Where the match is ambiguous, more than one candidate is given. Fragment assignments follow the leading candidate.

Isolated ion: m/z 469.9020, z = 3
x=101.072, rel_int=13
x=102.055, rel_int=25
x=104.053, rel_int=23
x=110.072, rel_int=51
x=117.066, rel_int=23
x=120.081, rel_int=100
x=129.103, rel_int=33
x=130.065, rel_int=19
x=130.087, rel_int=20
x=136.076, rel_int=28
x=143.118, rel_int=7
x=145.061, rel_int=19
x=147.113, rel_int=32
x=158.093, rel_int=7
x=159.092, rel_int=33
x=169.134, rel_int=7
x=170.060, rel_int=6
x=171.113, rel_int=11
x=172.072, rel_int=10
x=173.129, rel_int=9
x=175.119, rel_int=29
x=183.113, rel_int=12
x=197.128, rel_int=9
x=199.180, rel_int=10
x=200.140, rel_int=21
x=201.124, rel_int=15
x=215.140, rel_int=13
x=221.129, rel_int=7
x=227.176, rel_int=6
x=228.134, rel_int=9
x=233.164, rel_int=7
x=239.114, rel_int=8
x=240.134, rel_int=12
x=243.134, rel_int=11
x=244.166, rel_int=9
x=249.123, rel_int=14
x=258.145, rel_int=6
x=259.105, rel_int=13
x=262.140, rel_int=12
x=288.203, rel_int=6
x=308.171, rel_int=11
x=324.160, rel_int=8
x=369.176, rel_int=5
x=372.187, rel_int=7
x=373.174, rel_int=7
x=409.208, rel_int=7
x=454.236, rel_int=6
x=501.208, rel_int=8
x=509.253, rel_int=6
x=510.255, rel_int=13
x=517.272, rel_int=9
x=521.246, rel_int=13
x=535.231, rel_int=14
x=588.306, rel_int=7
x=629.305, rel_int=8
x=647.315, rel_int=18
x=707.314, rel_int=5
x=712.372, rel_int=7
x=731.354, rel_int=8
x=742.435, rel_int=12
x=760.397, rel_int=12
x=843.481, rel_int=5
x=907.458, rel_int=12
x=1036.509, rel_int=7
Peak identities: Imm-E = 102.055, Imm-H = 110.072, a2 = 117.066, Imm-F = 120.081, y1-H2O = 129.103, y1-NH3 = 130.087, b2 = 145.061, y1 = 147.113, internal GN = 172.072, internal NL-CO = 200.140, internal LE-CO = 215.140, internal TF-CO = 221.129, internal NL = 228.134, internal HT = 239.114, internal LE = 243.134, internal TF = 249.123, b3 = 259.105, y2 = 262.140, y5++ = 324.160, b4 = 372.187, y3 = 409.208, y7++ = 454.236, internal HTFD = 501.208, y4 = 510.255, y5-H2O = 629.305, y5 = 647.315, y6 = 760.397, y7 = 907.458, y8 = 1036.509
Rank 1: SGNLEFIHTFDK
Chance of being right: 99%
Elemental formula: C64H94N16O20
Monoisotopic mass: 1406.6830 Da
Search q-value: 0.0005
Observed mass: 1406.684 Da
Order not shown by the fragments: S1-G2

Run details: The protein sample was treated with trypsin for digestion. How were the ions fragmented? By HCD.